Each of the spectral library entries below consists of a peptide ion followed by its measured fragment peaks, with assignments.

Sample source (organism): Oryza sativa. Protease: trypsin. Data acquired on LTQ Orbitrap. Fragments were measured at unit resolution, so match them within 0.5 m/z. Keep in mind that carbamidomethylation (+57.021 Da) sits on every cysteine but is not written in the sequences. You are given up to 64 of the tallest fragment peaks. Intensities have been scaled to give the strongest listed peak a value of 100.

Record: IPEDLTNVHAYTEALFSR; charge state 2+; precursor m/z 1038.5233
[342.2]=5, [409.2]=4 (y(3)), [455.3]=6 (b(4)), [522.4]=5 (y(4)), [538.2]=5,
[593.4]=16 (y(5)), [594.2]=4 (y(5) iso1), [635.0]=5, [722.4]=7 (y(6)), [734.2]=4,
[755.2]=5, [769.4]=6, [783.4]=4 (b(7)), [802.8]=8, [811.7]=27 (y(14)²⁺),
[823.5]=19 (y(7)), [824.6]=5 (y(7) iso1), [847.3]=5, [854.4]=4 (a(8)), [860.5]=4,
[864.6]=7, [865.4]=7, [869.2]=30 (y(15)²⁺), [882.6]=12 (b(8)), [906.5]=5,
[924.5]=5, [925.2]=6, [933.4]=8 (y(16)²⁺), [934.3]=10, [972.9]=5,
[973.8]=9, [982.3]=55 (y(17)²⁺), [983.1]=4, [986.5]=30 (y(8)), [987.6]=19 (y(8) iso1),
[1002.4]=4 (b(9)-NH3), [1007.6]=4, [1016.3]=7, [1019.5]=20 (b(9)), [1020.5]=22,
[1021.4]=24, [1057.5]=28 (y(9)), [1058.5]=12 (y(9) iso1), [1090.5]=18 (b(10)), [1091.6]=6 (b(10) iso1),
[1194.6]=100 (y(10)), [1195.6]=58 (y(10) iso1), [1196.5]=9, [1253.6]=13 (b(11)), [1254.6]=6 (b(11) iso1),
[1293.6]=22 (y(11)), [1294.6]=12 (y(11) iso1), [1407.6]=21 (y(12)), [1408.7]=13 (y(12) iso1), [1483.6]=8 (b(13)),
[1484.9]=7, [1508.5]=16 (y(13)), [1509.7]=10 (y(13) iso1), [1554.8]=5 (b(14)), [1555.8]=6 (b(14) iso1),
[1621.8]=5 (y(14)), [1622.8]=6 (y(14) iso1), [1667.8]=7 (b(15)), [1668.7]=7 (b(15) iso1)
Confidence: high

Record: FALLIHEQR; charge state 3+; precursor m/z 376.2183
[120.0]=11 (F immonium), [191.1]=10 (a(2)), [219.0]=13 (b(2)), [285.4]=1, [303.3]=3 (y(2)),
[341.7]=7 (y(5)²⁺), [342.4]=1, [348.0]=2, [358.5]=1, [398.3]=7 (y(6)²⁺),
[399.0]=2, [432.2]=2, [454.9]=100 (y(7)²⁺), [455.9]=2, [462.9]=2,
[490.3]=18 (y(8)²⁺), [490.9]=7, [569.2]=2 (y(4)), [606.4]=1, [682.5]=1
Confidence: high

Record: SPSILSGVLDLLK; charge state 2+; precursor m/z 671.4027
[236.2]=6, [254.2]=11 (b(3)-H2O), [272.2]=4 (b(3)), [339.1]=4, [349.2]=9,
[350.2]=3, [357.1]=4 (a(4)), [367.1]=11 (b(4)-H2O), [373.4]=6 (y(3)), [385.2]=8 (b(4)),
[436.2]=6, [452.4]=4, [462.4]=5, [470.3]=7, [471.2]=3,
[479.1]=3, [480.4]=18 (b(5)-H2O), [488.3]=18 (y(4)), [498.3]=20 (b(5)), [531.8]=3,
[539.3]=6, [549.3]=14, [567.3]=13 (b(6)-H2O), [570.3]=7, [571.1]=3,
[585.3]=12 (b(6)), [601.4]=16 (y(5)), [605.9]=3, [624.5]=4, [627.7]=4,
[628.7]=6, [636.3]=4, [638.6]=3, [642.3]=5 (b(7)), [652.3]=3,
[653.4]=8, [654.7]=10, [655.9]=3, [662.4]=9 (precursor-H2O²⁺), [698.3]=4,
[700.6]=9 (y(6)), [723.6]=4, [741.3]=13 (b(8)), [757.5]=57 (y(7)), [758.7]=4 (y(7) iso1),
[785.5]=3, [811.5]=3, [817.0]=6, [817.8]=9, [826.2]=5,
[836.2]=7, [844.5]=100 (y(8)), [845.4]=10 (y(8) iso1), [854.5]=13 (b(9)), [939.6]=3 (y(9)-H2O),
[956.9]=6, [957.6]=83 (y(9)), [958.5]=8 (y(9) iso1), [969.4]=6 (b(10)), [1070.5]=15 (y(10)),
[1082.7]=9 (b(11)), [1157.5]=12 (y(11)), [1177.6]=3 (b(12)-H2O), [1195.5]=17 (b(12))
Confidence: high

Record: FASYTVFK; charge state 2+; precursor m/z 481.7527
[188.1]=1, [191.1]=10 (a(2)), [219.0]=19 (b(2)), [294.2]=1, [306.3]=2,
[363.7]=6 (y(6)-H2O²⁺), [451.2]=2, [463.9]=3, [471.8]=1, [472.8]=100 (precursor-H2O²⁺),
[473.4]=2, [474.3]=1, [494.3]=2, [613.4]=1, [651.2]=2,
[657.4]=6 (y(5)), [726.3]=9 (y(6)-H2O), [744.4]=74 (y(6)), [745.5]=1 (y(6) iso1), [757.5]=3,
[777.5]=1, [797.5]=1, [798.3]=2, [803.5]=1, [815.0]=1,
[815.6]=3 (y(7))
Confidence: high

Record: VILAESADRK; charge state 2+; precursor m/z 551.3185
[175.2]=5, [185.2]=13 (a(2)), [213.1]=17 (b(2)), [214.1]=2, [227.2]=2,
[239.0]=2, [281.1]=5, [303.2]=59 (y(2)), [304.3]=3, [326.1]=8 (b(3)),
[344.2]=2, [353.2]=4 (y(6)²⁺), [369.1]=4, [388.8]=5 (y(7)²⁺), [397.2]=4 (b(4)),
[413.0]=5, [418.4]=10 (y(3)), [427.2]=2, [436.4]=4, [445.4]=100 (y(8)²⁺),
[446.5]=3, [448.3]=2, [465.9]=4, [474.2]=3, [489.3]=11 (y(4)),
[490.5]=2 (y(4) iso1), [498.2]=4, [501.7]=12 (y(9)²⁺), [502.4]=3, [526.1]=9 (b(5)),
[527.3]=4 (b(5) iso1), [533.8]=5, [539.4]=3, [541.5]=6, [542.5]=13 (precursor-H2O²⁺),
[558.4]=2 (y(5)-H2O), [559.2]=2, [576.3]=44 (y(5)), [577.4]=7 (y(5) iso1), [586.6]=2,
[587.2]=4, [613.4]=3 (b(6)), [648.4]=5, [666.3]=2 (b(7)-H2O), [668.4]=2,
[684.2]=4 (b(7)), [687.3]=13 (y(6)-H2O), [688.3]=2, [705.4]=49 (y(6)), [706.4]=6 (y(6) iso1),
[758.5]=5 (y(7)-H2O), [761.1]=3, [776.4]=68 (y(7)), [777.4]=14 (y(7) iso1), [781.3]=5 (b(8)-H2O),
[799.1]=25, [800.2]=5, [871.4]=6 (y(8)-H2O), [872.4]=4, [889.4]=77 (y(8)),
[890.6]=21 (y(8) iso1), [955.4]=10 (b(9)), [973.5]=7, [974.5]=2
Confidence: high

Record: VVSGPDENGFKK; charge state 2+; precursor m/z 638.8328
[199.1]=2 (b(2)), [286.3]=1, [342.4]=1, [343.3]=1, [357.3]=2,
[458.9]=2, [467.8]=5 (y(8)²⁺), [468.4]=4, [474.4]=1, [479.3]=1,
[487.7]=1, [496.4]=14 (y(9)²⁺), [531.1]=5, [539.8]=100 (y(10)²⁺), [540.4]=35,
[555.2]=3 (b(6)), [565.6]=2, [566.7]=1, [578.4]=1, [580.3]=2,
[586.2]=13, [589.3]=12 (y(11)²⁺), [590.0]=3, [593.4]=7 (y(5)), [594.6]=2,
[600.3]=1, [620.8]=4, [621.5]=8, [629.9]=19 (precursor-H2O²⁺), [631.0]=2,
[656.3]=1, [684.2]=3 (b(7)), [685.0]=1, [704.3]=2 (y(6)-H2O), [722.5]=10 (y(6)),
[723.5]=2 (y(6) iso1), [917.6]=1, [932.3]=2, [934.5]=11 (y(8)), [935.4]=3 (y(8) iso1),
[950.6]=1, [951.6]=1, [991.5]=11 (y(9)), [992.7]=3 (y(9) iso1), [1002.3]=3 (b(10)),
[1060.5]=2 (y(10)-H2O), [1061.5]=3 (y(10)-NH3), [1078.4]=37 (y(10)), [1079.4]=13 (y(10) iso1), [1112.4]=1,
[1130.4]=3 (b(11)), [1148.4]=1
Confidence: high